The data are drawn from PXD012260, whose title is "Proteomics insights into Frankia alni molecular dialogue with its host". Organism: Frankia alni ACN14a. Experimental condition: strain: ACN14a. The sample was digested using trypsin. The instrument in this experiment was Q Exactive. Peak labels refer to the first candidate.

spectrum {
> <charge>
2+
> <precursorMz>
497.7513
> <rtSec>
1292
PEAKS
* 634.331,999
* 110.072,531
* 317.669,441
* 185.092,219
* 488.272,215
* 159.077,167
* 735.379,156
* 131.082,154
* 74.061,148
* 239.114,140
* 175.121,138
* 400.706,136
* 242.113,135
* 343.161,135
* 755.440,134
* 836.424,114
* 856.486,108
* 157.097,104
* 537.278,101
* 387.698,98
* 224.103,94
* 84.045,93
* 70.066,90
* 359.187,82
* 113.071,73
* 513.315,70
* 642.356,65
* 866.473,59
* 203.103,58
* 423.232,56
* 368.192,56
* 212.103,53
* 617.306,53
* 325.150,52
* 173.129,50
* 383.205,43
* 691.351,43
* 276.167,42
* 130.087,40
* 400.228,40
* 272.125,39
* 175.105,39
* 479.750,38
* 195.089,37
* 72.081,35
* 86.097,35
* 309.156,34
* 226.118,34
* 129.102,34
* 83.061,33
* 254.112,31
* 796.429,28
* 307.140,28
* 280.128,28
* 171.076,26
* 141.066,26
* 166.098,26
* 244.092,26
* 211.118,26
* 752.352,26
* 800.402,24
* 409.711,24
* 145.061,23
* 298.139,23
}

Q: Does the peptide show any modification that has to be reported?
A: Nope.

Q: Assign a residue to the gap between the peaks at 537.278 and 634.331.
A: The distance between the peaks is 97.053, which fits the residue mass of proline (P), 97.053.

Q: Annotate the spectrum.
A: 634.331 y5, 317.669 y5^2, 185.092 int TT-H2O, 159.077 b2, 735.379 y6, 131.082 a2, 74.061 Imm-T, 175.121 y1, 242.113 b3-H2O, 343.161 b4-H2O, 836.424 y7, 537.278 y4, 70.066 Imm-P, 359.187 y6-H2O^2, 203.103 int TT, 423.232 y3, 368.192 y6^2, 212.103 int PN, 617.306 y5-NH3, 276.167 y2, 309.156 y5-NH3^2, 141.066 b2-H2O, 409.711 y7-H2O^2

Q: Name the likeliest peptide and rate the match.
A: {"ASTTPNFTR": 0.99}